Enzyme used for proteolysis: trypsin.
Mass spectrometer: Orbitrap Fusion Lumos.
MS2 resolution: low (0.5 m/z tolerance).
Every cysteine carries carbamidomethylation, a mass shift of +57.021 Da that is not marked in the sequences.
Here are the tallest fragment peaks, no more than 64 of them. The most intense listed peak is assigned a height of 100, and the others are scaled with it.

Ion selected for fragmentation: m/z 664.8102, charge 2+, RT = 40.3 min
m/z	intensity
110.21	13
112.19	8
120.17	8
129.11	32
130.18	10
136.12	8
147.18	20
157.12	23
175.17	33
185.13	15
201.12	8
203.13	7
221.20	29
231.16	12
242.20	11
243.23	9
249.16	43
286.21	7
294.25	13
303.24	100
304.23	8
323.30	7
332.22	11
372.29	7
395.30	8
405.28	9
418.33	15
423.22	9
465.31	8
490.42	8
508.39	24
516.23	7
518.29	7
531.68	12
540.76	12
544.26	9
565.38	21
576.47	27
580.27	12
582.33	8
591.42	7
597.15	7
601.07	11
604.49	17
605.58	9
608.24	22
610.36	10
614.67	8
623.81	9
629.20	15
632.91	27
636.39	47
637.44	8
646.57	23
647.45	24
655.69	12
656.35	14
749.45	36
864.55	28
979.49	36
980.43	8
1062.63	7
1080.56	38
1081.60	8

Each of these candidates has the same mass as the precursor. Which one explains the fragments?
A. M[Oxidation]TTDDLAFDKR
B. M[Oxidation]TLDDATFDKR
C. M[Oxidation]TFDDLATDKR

Pick A, M[Oxidation]TTDDLAFDKR. Matches among the b and y ions: 15 for A, 8 for B and 7 for C.

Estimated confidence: high
Interpreted peaks: 175.17 y(1), 303.24 y(2), 418.33 y(3), 565.38 y(4), 636.39 y(5), 749.45 y(6), 864.55 y(7), 979.49 y(8), 490.42 y(8)++, 1080.56 y(9), 540.76 y(9)++, 591.42 y(10)++, 249.16 b(2), 465.31 b(4), 580.27 b(5), 157.12 y(1)-H2O, 286.21 y(2)-NH3, 1062.63 y(9)-H2O, 231.16 b(2)-H2O, 332.22 b(3)-H2O, 221.20 a(2), 637.44 y(5) iso1, 980.43 y(8) iso1, 1081.60 y(9) iso1